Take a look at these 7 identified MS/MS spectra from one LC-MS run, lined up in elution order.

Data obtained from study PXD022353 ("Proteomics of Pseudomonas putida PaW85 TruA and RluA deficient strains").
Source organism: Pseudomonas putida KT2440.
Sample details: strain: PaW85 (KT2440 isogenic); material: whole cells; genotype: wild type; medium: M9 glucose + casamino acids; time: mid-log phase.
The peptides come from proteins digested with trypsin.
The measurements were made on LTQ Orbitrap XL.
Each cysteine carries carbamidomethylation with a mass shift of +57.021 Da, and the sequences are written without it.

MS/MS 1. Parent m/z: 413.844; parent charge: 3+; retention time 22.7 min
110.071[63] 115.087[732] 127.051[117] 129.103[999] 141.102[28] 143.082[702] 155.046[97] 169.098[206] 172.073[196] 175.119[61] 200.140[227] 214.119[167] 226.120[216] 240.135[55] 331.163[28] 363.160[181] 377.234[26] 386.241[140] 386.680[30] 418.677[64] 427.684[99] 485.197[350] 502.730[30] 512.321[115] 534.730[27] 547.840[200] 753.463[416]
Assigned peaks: 110.071 is imm. H, 155.046 is b2-NH3, 172.073 is b2, 175.119 is y1, 331.163 is y5-CH4SO^2, 363.160 is y5^2, 418.677 is y6-H2O^2, 427.684 is y6^2, 485.197 is y7^2, 502.730 is y8-CH4SO^2, 534.730 is y8^2
Interpretation: GNVDEHEM[Oxidation]HR [very high]
Precursor neutral mass: 1238.510 Da

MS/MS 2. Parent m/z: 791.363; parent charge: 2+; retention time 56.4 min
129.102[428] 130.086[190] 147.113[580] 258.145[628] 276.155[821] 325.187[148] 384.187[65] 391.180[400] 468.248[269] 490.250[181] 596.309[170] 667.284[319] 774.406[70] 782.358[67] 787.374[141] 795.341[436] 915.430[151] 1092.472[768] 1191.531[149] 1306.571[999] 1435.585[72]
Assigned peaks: 129.102 is y1-H2O, 130.086 is y1-NH3, 147.113 is y1, 258.145 is y2-H2O, 276.155 is y2, 391.180 is y3, 490.250 is y4, 667.284 is b5, 782.358 is parent-H2O^2, 787.374 is y7, 795.341 is b7, 915.430 is y9, 1092.472 is b10, 1191.531 is b11, 1306.571 is b12, 1435.585 is b13
Interpretation: MYRTDGAPAEVDEK [high]
Precursor neutral mass: 1580.711 Da

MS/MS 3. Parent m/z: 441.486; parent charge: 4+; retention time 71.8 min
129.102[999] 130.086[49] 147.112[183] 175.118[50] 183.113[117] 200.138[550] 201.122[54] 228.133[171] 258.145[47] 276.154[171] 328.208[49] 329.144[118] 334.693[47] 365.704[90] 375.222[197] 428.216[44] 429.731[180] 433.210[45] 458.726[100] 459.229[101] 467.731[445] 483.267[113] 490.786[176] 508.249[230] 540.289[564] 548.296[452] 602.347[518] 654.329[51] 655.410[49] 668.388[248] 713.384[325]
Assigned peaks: 129.102 is y1-H2O, 130.086 is y1-NH3, 147.112 is y1, 228.133 is internal AGV, 258.145 is y2-H2O, 276.154 is y2, 365.704 is y7^2, 375.222 is y3, 458.726 is b9-H2O^2, 459.229 is b9-H2O^2 isotope, 467.731 is b9^2, 602.347 is y6, 713.384 is y7-NH3
Interpretation: HTKPNPMAGVQGGIVEK [high]
Precursor neutral mass: 1761.915 Da

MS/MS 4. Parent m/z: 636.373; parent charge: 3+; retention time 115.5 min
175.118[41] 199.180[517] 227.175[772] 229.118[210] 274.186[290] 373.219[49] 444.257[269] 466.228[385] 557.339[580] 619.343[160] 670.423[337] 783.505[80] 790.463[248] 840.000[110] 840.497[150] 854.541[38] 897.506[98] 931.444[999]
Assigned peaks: 175.118 is y1, 199.180 is internal LI-CO, 227.175 is internal LI, 229.118 is b2, 373.219 is y3, 444.257 is y4, 557.339 is y5, 619.343 is b11^2, 670.423 is y6, 783.505 is y7, 790.463 is y14^2, 840.000 is y15^2, 840.497 is y15^2 isotope, 854.541 is y8, 897.506 is y16^2
Interpretation: IDVSKREPQALILAPTR [very high]
Precursor neutral mass: 1906.097 Da

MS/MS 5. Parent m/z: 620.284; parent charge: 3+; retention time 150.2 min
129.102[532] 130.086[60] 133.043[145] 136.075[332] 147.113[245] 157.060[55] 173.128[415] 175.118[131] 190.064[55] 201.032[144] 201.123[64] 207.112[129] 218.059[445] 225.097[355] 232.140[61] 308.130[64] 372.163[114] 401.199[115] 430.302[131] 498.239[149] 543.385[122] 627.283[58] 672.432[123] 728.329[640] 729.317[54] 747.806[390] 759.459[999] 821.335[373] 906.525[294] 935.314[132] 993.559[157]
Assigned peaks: 129.102 is y1-H2O, 130.086 is y1-NH3, 133.043 is imm. C(cam), 147.113 is y1, 225.097 is b2, 372.163 is b3, 401.199 is internal SELA, 430.302 is y4, 543.385 is y5, 672.432 is y6, 759.459 is y7, 906.525 is y8, 935.314 is b8-H2O, 993.559 is y9
Interpretation: SHFSCSCSFSELALVK [very high]
Precursor neutral mass: 1857.830 Da

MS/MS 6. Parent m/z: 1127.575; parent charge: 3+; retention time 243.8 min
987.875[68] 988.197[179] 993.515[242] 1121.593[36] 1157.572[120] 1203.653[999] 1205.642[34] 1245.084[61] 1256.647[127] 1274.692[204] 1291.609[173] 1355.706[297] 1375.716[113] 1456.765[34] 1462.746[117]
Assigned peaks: 993.515 is y9, 1157.572 is b10, 1203.653 is y11, 1256.647 is b11, 1274.692 is y12, 1355.706 is b12, 1375.716 is y13, 1456.765 is b13, 1462.746 is y14
Interpretation: KLIAETDAWEVVTFEDASTAPISYMRPVAAV [high]
Precursor neutral mass: 3379.703 Da

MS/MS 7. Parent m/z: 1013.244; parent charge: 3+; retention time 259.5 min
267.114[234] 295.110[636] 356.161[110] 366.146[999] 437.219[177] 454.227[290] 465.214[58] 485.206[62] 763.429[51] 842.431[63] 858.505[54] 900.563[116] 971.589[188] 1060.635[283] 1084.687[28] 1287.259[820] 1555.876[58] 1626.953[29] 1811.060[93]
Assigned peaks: 267.114 is a2, 295.110 is b2, 366.146 is b3, 437.219 is a4, 454.227 is internal PAGLD, 465.214 is b4, 900.563 is y9, 971.589 is y10, 1060.635 is y22^2, 1084.687 is y11, 1287.259 is y27^2, 1626.953 is y17, 1811.060 is y19
Interpretation: YMAVPAGLDPLVALADTAALIAGGLTGLVKR [high]
Precursor neutral mass: 3036.710 Da